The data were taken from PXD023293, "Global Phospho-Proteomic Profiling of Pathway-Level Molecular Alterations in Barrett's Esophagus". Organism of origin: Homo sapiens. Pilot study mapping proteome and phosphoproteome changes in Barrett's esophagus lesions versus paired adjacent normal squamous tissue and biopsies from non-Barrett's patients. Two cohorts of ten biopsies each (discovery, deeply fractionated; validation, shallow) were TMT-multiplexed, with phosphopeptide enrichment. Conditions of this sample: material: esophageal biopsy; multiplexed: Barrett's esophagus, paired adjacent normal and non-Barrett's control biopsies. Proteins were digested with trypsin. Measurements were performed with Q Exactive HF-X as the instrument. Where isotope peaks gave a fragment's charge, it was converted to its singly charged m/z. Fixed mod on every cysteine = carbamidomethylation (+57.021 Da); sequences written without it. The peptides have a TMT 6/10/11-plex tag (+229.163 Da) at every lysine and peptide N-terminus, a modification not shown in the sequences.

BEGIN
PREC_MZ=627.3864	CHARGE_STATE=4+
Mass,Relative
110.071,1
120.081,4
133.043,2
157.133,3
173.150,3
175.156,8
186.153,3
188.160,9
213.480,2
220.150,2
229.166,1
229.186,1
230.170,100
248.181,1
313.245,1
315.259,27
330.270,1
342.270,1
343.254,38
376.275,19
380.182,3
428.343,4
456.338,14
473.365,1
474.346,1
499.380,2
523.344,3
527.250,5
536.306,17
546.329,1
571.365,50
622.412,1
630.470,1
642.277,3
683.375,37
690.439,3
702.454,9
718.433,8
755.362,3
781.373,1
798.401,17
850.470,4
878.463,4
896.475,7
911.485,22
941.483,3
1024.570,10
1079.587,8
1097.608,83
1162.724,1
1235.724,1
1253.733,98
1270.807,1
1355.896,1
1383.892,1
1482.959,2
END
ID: KDPNKLVLCEVFK (prob. 0.90)
Modified residues: only the fixed ones | Calculated mass: 2505.5164 Da | Cleavages seen: 8 of 12 | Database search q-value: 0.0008 | Protein match: Glutamine synthetase (GLUL, P15104) | Position in protein: 91-103 | Observed mass: 2505.516 Da
Labelled peaks: 376.275 is y1; 523.344 is y2; 622.412 is y3; 911.485 is y5; 1024.570 is y6; 702.454 is b2; 1270.807 is b5; 1383.892 is b6; 1482.959 is b7; 1355.896 is a6; 120.081 is imm(F); 133.043 is imm(C(cam)); 230.170 is intact tag